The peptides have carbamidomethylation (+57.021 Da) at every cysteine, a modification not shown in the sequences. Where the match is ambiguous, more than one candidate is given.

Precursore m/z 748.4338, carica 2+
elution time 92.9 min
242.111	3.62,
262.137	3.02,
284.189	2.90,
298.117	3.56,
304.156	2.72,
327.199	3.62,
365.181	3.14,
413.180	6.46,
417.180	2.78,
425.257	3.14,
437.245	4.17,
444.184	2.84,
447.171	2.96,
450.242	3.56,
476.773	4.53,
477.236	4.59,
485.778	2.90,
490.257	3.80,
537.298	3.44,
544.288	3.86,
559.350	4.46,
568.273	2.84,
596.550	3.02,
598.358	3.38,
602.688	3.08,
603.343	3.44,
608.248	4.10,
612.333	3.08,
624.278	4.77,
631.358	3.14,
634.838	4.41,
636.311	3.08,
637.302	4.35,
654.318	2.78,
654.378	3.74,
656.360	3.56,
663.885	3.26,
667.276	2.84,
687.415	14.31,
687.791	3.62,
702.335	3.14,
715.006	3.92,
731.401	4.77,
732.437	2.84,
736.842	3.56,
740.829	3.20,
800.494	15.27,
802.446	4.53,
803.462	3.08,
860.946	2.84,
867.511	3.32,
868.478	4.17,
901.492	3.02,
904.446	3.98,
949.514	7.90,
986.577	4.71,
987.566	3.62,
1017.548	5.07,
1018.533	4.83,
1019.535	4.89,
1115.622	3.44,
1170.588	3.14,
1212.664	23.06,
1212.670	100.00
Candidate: GLIPEWLQGTLIR (80%) / GLIPEWLQGTLLR (20%)
Ion assignments for the leading candidate:
242.111	3.62 ?,
262.137	3.02 ?,
284.189	2.90 ?,
298.117	3.56 ?,
304.156	2.72 ?,
327.199	3.62 ?,
365.181	3.14 ?,
413.180	6.46 int. PEW,
417.180	2.78 ?,
425.257	3.14 ?,
437.245	4.17 ?,
444.184	2.84 ?,
447.171	2.96 ?,
450.242	3.56 ?,
476.773	4.53 ?,
477.236	4.59 ?,
485.778	2.90 ?,
490.257	3.80 ?,
537.298	3.44 ?,
544.288	3.86 ?,
559.350	4.46 y5,
568.273	2.84 ?,
596.550	3.02 ?,
598.358	3.38 ?,
602.688	3.08 ?,
603.343	3.44 ?,
608.248	4.10 ?,
612.333	3.08 ?,
624.278	4.77 ?,
631.358	3.14 ?,
634.838	4.41 ?,
636.311	3.08 ?,
637.302	4.35 ?,
654.318	2.78 ?,
654.378	3.74 y11-H2O^2,
656.360	3.56 ?,
663.885	3.26 ?,
667.276	2.84 ?,
687.415	14.31 y6,
687.791	3.62 ?,
702.335	3.14 ?,
715.006	3.92 ?,
731.401	4.77 ?,
732.437	2.84 ?,
736.842	3.56 ?,
740.829	3.20 ?,
800.494	15.27 y7,
802.446	4.53 ?,
803.462	3.08 ?,
860.946	2.84 ?,
867.511	3.32 ?,
868.478	4.17 ?,
901.492	3.02 ?,
904.446	3.98 ?,
949.514	7.90 ?,
986.577	4.71 y8,
987.566	3.62 ?,
1017.548	5.07 ?,
1018.533	4.83 ?,
1019.535	4.89 ?,
1115.622	3.44 y9,
1170.588	3.14 ?,
1212.664	23.06 ?,
1212.670	100.00 y10

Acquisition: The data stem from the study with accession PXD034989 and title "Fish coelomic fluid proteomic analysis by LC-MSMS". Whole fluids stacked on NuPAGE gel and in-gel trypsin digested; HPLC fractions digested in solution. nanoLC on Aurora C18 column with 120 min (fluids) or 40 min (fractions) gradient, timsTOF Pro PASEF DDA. Digestion protease: trypsin. MS used: timsTOF Pro.